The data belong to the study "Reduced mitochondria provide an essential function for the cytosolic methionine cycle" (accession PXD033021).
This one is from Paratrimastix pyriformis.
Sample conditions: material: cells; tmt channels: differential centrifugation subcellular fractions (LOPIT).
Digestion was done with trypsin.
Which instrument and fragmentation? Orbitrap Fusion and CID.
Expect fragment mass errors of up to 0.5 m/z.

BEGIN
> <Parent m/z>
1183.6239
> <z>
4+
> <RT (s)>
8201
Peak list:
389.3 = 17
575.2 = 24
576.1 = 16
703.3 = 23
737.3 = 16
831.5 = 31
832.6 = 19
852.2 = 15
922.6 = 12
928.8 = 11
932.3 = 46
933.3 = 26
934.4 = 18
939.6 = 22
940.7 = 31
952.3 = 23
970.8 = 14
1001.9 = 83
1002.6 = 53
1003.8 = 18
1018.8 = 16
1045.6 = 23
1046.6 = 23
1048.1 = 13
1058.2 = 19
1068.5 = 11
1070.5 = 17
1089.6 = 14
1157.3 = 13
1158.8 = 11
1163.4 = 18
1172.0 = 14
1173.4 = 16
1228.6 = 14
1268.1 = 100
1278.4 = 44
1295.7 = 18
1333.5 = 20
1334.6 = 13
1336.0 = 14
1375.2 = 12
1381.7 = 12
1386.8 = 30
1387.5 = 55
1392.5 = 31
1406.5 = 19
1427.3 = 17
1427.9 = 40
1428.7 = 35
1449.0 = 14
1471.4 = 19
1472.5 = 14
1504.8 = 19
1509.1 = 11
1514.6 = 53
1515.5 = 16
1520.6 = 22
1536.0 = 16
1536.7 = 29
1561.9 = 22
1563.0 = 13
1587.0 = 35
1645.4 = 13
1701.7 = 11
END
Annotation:
389.3: y3 +TIR
575.2: y5 +GE
703.3: y6 +Q
831.5: y7 +Q
932.3: y8 +T
1045.6: y9 +L
1173.4: y10 +Q
1333.5: y11 +C(cam)
1504.8: y13 +GN
1561.9: y14 +G
1089.6: y20++
737.3: b5
939.6: b7 +TT
1001.9: b14++
1172.0: b18++
1427.3: b23++
832.6: y7 13C
933.3: y8 13C
1334.6: y11 13C
1563.0: y14 13C
Potential peptides:
* (tmt)-APILITTPM(ox)VQSM(ox)K(tmt)PGSVIVDLASETGGNC(cam)QLTQQGETIR: highly likely
Modified residues: a TMT 6/10/11-plex tag on the N-terminus, oxidation on M9, oxidation on M13, a TMT 6/10/11-plex tag on K14 and carbamidomethylation on C30
Elemental formula: C196[13C]8H346N52[15N]2O67S3
Monoisotopic mass: 4730.4699 Da
Precursor mass error: -0.7 ppm
Intensity explained: 32%
Cleavages seen: 16 of 39
Taxon: Paratrimastix pyriformis
Observed mass: 4730.466 Da
Order not fixed by the main ion series: A1-I5, P8-K14, P15-V18, I19-V20, D21-A23, S24-T26, G28-N29, G36-E37, T38-R40